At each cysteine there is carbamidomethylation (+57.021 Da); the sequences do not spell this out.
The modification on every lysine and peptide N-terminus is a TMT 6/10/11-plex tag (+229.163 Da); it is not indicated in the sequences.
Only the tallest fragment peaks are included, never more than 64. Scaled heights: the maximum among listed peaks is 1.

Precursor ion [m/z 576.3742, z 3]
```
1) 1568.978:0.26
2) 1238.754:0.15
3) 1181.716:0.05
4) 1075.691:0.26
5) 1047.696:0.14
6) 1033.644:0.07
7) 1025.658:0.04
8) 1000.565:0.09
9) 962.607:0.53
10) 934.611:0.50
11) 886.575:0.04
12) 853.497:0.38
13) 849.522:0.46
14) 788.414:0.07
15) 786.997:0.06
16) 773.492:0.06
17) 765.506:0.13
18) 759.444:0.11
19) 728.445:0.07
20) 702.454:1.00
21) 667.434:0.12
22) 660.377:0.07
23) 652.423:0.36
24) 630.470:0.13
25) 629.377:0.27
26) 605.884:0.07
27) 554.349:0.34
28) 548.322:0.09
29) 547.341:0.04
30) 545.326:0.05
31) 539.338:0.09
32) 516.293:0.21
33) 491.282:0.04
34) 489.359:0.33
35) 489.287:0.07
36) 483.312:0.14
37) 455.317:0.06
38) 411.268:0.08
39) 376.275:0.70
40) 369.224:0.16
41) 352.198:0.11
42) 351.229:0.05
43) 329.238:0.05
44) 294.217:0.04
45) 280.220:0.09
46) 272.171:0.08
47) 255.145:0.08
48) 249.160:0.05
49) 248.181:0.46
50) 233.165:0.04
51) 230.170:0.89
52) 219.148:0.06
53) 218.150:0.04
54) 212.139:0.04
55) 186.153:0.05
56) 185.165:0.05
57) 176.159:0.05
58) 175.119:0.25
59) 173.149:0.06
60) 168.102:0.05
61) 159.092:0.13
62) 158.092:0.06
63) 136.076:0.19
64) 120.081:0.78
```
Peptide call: KDFLLYLK, 99%
Modified residues: only the fixed ones | Matched intensity: 56% | Bond coverage: 7 of 7 | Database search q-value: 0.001 | Precursor neutral mass: 1726.101 Da
Assignments: 120.081 Imm-F, 136.076 Imm-Y, 230.170 cleaved tag, 294.217 b(1)^2, 376.275 y(1), 489.359 y(2), 652.423 y(3), 702.454 b(2), 765.506 y(4), 849.522 b(3), 934.611 a(4), 962.607 b(4), 1025.658 y(6), 1047.696 a(5), 1075.691 b(5), 1238.754 b(6)

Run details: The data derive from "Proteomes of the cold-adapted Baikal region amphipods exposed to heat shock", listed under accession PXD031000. Sample details: organism: Eulimnogammarus verrucosus; material: whole body; mixed conditions: heat shock (24.6 °C, 24 h), control 6 °C before and after exposition, pooled reference. Protease: trypsin. The spectra were recorded on Q Exactive. Processing: isotope clusters collapsed and converted to charge 1; other peaks left as measured.